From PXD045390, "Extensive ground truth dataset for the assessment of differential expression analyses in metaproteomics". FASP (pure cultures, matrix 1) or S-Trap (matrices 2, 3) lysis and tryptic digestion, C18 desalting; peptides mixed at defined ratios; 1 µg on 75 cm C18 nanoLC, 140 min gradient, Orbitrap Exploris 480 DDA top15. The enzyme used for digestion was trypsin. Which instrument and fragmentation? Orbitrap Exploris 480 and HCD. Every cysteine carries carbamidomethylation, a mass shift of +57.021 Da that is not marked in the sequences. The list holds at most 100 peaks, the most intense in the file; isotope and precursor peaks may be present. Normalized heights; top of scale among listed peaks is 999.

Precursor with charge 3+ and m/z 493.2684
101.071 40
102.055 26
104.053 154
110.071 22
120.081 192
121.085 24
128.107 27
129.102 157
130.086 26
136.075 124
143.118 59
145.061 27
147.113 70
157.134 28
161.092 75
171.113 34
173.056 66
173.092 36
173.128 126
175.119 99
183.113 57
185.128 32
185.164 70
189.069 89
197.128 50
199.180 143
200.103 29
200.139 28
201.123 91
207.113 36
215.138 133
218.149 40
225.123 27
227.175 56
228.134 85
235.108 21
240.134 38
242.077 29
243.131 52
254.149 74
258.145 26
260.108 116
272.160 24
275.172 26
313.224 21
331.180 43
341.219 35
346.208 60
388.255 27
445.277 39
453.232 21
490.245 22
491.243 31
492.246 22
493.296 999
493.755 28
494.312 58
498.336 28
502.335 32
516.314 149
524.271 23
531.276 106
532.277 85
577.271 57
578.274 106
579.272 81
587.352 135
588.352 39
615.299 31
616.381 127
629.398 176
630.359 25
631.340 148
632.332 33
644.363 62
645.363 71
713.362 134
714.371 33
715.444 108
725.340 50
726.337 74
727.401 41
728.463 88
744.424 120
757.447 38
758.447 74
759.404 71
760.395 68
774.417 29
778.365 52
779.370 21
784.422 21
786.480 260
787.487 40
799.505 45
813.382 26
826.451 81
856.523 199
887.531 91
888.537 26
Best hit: LKEEDYLAQLQK (fairly high)
Modified residues: none; Formula: C66H108N16O22; Mass error: +0.6 ppm; Explained intensity: 13%; Cleavages seen: 7 of 11; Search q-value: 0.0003; From protein: ADP/GDP-polyphosphate phosphotransferase (RL0539, Q1MLX0); Location: 48-59; Protein's organism: Rhizobium johnstonii; Observed mass: 1476.783 Da
Assignments: [(147.11, "y1"), (275.17, "y2"), (388.26, "y3"), (516.31, "y4"), (587.35, "y5"), (615.30, "b5"), (778.37, "b6"), (129.10, "y1-H2O"), (130.09, "y1-NH3"), (258.15, "y2-NH3"), (101.07, "imm(Q)"), (102.06, "imm(E)"), (136.08, "imm(Y)"), (588.35, "y5 iso1"), (779.37, "b6 iso1")]
Likely interfering peptide: GGIIIPDTAK/2 at m/z 492.79, with y2 218.15, b3 228.13, b4 341.22, y5 531.28, y6 644.36, y7 757.45